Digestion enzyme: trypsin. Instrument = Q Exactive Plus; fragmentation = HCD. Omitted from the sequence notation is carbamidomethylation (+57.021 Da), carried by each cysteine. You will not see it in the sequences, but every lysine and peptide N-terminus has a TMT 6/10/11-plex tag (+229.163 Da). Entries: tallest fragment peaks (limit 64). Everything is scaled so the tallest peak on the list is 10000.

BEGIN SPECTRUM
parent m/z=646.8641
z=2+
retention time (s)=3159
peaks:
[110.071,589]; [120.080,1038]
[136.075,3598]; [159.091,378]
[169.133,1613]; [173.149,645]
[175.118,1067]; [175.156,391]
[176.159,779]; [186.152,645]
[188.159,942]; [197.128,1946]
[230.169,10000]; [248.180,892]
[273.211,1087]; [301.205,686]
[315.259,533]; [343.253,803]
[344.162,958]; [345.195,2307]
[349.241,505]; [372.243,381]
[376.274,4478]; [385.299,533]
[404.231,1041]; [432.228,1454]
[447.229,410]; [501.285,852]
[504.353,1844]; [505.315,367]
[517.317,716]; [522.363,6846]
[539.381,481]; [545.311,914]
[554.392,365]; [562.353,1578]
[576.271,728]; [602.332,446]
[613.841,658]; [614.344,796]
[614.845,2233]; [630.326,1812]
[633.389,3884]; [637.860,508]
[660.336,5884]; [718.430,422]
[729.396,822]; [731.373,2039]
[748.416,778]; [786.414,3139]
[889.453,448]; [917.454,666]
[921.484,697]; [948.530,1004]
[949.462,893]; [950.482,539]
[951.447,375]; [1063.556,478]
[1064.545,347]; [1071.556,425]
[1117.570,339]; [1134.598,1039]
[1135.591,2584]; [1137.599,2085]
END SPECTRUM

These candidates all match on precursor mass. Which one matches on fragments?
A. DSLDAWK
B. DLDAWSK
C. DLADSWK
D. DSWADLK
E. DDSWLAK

DSLDAWK, listed as A.

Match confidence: very high
Ion assignments: 159.09 immonium W, 230.17 intact tag, 345.20 b1, 376.27 y1, 404.23 a2, 432.23 b2, 517.32 a3, 545.31 b3, 562.35 y2, 633.39 y3, 637.86 prec-H2O 2+, 660.34 b4, 731.37 b5, 748.42 y4, 889.45 a6, 917.45 b6, 948.53 y6